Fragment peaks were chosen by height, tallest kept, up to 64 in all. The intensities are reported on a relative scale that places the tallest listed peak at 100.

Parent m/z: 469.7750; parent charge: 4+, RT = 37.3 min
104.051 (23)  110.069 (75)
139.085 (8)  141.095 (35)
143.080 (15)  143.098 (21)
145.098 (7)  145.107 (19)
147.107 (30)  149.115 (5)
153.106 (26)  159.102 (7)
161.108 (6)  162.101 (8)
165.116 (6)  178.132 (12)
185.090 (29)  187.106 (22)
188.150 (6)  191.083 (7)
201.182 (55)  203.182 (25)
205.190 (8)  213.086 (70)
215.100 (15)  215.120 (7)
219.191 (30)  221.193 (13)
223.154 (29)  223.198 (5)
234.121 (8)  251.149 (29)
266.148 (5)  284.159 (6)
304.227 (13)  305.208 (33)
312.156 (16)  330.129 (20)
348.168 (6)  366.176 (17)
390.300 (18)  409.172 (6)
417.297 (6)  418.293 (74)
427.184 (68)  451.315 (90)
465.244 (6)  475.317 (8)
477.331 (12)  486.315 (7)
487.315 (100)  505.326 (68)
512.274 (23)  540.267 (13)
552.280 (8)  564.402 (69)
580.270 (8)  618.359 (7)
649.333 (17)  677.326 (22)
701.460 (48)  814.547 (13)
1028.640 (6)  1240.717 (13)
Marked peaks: y1 = 451.315 | y2 = 564.402 | y3 = 701.460 | y4 = 814.547 | y6 = 1028.640 | y8 = 1240.717 | b1 = 418.293 | b2 = 505.326 | b2-H2O = 487.315 | b3-H2O = 618.359 | a1 = 390.300 | a2 = 477.331 | internal-PD-CO = 185.090 | internal-DV-CO = 187.106 | internal-PD = 213.086 | internal-DV = 215.100 | internal-LH-CO = 223.154 | internal-LH = 251.149 | internal-PDV = 312.156 | internal-DVD = 330.129 | internal-DLH = 366.176 | internal-PDVD = 427.184 | internal-VDLH = 465.244 | internal-PDVDL = 540.267 | internal-PDVDLH = 677.326 | imm(M) = 104.051 | imm(H) = 110.069
Proposed sequence: [iTRAQ8plex]-ISMPDVDLHIK[iTRAQ8plex] [50%] or [iTRAQ8plex]-ISMPDVDLHLK[iTRAQ8plex] [50%]
The I/L forms fit the peaks equally well.

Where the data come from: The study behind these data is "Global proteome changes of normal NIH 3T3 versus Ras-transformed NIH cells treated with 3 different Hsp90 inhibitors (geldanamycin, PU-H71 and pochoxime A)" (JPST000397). Organism(s): Mus musculus. Proteins were cut into peptides with trypsin. Instrument: TripleTOF 5600.